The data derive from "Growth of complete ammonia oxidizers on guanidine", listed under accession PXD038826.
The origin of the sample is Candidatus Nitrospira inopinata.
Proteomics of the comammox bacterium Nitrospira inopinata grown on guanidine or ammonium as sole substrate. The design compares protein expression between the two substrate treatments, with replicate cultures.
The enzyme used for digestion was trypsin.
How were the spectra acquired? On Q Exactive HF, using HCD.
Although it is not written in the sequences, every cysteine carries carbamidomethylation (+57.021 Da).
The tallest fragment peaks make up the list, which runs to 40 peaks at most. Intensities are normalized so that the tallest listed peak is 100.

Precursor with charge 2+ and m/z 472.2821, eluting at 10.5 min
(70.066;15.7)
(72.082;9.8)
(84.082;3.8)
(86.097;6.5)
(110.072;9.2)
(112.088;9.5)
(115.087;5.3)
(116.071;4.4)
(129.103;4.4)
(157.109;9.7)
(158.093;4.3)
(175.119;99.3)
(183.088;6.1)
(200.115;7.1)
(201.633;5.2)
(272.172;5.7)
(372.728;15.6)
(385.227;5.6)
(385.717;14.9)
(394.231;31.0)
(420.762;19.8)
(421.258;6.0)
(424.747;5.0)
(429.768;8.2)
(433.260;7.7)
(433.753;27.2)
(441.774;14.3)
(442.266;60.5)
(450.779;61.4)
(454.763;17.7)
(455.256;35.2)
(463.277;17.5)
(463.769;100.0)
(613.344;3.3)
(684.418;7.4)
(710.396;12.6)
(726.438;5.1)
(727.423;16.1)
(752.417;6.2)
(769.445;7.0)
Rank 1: (+43.01)-RISVNRR
Estimated probability: 0.85
PTMs: carbamylation on the N-terminus | Precursor error: +2.6 ppm | Matched intensity: 45% | Protein's organism: Candidatus Nitrospira | Residues whose order the peaks leave open: I2-N5
Peak assignments:
| m/z | ion |
|---|---|
| 72.08 | Imm-V |
| 86.10 | Imm-L/I |
| 112.09 | Imm-R-NH3 |
| 157.11 | y_1-H2O |
| 158.09 | y_1-NH3 |
| 175.12 | y_1 |
| 200.12 | b_1 |
| 372.73 | y_6++ |
| 385.23 | b_6++ |
| 463.28 | precursor-H2O++ |
| 463.77 | precursor-NH3++ |
| 613.34 | b_5 |
| 726.44 | y_6-H2O |
| 727.42 | y_6-NH3 |
| 752.42 | b_6-NH3 |
| 769.45 | b_6 |